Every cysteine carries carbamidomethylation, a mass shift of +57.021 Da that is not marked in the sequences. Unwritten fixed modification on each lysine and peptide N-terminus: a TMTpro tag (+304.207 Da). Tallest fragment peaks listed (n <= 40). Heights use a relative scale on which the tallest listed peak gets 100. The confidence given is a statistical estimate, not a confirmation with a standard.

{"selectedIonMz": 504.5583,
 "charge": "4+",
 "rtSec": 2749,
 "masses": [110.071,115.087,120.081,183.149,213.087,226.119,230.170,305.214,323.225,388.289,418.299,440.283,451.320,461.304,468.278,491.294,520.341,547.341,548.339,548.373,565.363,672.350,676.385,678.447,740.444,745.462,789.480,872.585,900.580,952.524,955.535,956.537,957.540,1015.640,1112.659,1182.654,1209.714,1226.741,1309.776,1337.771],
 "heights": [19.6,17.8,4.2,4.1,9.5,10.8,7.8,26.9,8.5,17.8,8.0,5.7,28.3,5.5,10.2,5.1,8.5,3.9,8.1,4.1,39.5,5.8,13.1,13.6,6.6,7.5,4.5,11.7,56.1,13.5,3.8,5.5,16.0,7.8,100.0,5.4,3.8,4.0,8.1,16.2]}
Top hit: YKPDPQINK, firm, 99%
Formula: C74[13C]21H154N16[15N]6O24; Monoisotopic mass: 2014.2033 Da; Error: +0.4 ppm; Intensity explained: 63%; Bonds covered: 7 of 8; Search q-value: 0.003; Protein match: Phosphatidylinositol-3-phosphatase SAC1 (Sacm1l, Q9ES21); Location: 272-280; Measured neutral mass: 2014.204 Da; Stretches of unproven order: P3-D4
Matched peaks: [(213.087, "int(PD)"), (226.119, "int(PQ)"), (305.214, "cleaved tag"), (440.283, "a(1)"), (451.320, "y(1)"), (468.278, "b(1)"), (548.339, "y(2)-NH3"), (565.363, "y(2)"), (678.447, "y(3)"), (789.480, "y(4)-NH3"), (872.585, "a(2)"), (900.580, "b(2)"), (1112.659, "b(4)"), (1209.714, "b(5)"), (1309.776, "a(6)"), (1337.771, "b(6)")]

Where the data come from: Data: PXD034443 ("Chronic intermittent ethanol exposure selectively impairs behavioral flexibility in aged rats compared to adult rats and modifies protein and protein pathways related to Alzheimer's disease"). The sample under study is from Rattus norvegicus. Peptides were generated by digestion with trypsin. The instrument was Q Exactive HF.